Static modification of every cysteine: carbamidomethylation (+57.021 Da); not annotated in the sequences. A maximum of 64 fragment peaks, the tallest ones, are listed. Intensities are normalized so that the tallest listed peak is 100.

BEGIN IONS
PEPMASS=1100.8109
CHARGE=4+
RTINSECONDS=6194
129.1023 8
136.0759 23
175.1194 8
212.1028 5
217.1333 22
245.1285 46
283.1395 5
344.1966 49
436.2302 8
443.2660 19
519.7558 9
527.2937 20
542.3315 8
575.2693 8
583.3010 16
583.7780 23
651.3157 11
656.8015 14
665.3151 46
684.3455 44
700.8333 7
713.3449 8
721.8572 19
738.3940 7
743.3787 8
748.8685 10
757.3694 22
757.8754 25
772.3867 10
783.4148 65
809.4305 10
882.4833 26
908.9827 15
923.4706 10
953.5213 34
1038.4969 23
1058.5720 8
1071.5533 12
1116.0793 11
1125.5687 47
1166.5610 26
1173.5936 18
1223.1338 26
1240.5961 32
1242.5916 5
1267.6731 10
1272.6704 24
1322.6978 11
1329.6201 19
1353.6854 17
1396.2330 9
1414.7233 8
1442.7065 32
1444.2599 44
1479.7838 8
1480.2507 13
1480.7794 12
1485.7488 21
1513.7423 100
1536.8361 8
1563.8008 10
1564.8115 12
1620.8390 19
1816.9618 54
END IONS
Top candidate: LRQEPNANDQYLAPFVVVDDNGKPVGPILDGDAVVTFNFR
How sure: 99%
Mods: none; Elemental formula: C198H303N53O61; Calculated mass: 4399.2237 Da; Mass error: -2.1 ppm; Matched intensity: 90%; Cleavages seen: 27 of 39; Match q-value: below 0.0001; Protein: phosphoglycerate mutase (2,3-diphosphoglycerate-independent) (LOC101248497, A0A3Q7H9K1); Measured neutral mass: 4399.214 Da
Fragment annotation:
- Y immonium, 136.0759
- y1, 175.1194
- internal-PN, 212.1028
- internal-PF-CO, 217.1333
- internal-PF, 245.1285
- internal-PNA, 283.1395
- internal-PFV, 344.1966
- y3, 436.2302
- internal-PFVV, 443.2660
- b9++, 519.7558
- b4, 527.2937
- internal-PFVVV, 542.3315
- b10-NH3++, 575.2693
- y4, 583.3010
- b10++, 583.7780
- b11-NH3++, 656.8015
- b11++, 665.3151
- y5, 684.3455
- b12-NH3++, 713.3449
- b12++, 721.8572
- b6, 738.3940
- b13-NH3++, 748.8685
- b13++, 757.3694
- b13++ isotope, 757.8754
- y6, 783.4148
- b7, 809.4305
- y7, 882.4833
- y17++, 908.9827
- b8, 923.4706
- y8, 953.5213
- b9, 1038.4969
- y20++, 1058.5720
- y21++, 1116.0793
- y10, 1125.5687
- b10, 1166.5610
- y22++, 1173.5936
- y23++, 1223.1338
- y11, 1240.5961
- y24++, 1272.6704
- b11, 1329.6201
- y12, 1353.6854
- b12, 1442.7065
- y27++, 1444.2599
- y28++, 1479.7838
- a13, 1485.7488
- b13, 1513.7423
- y14, 1563.8008
- y14 isotope, 1564.8115
- y15, 1620.8390
- y17, 1816.9618

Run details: The sample was obtained from Solanum lycopersicum. Conditions of this sample: strain: Micro-Tom; material: stamens from 10 mm floral buds. Proteins were proteolysed with trypsin. For these measurements the instrument was Q Exactive.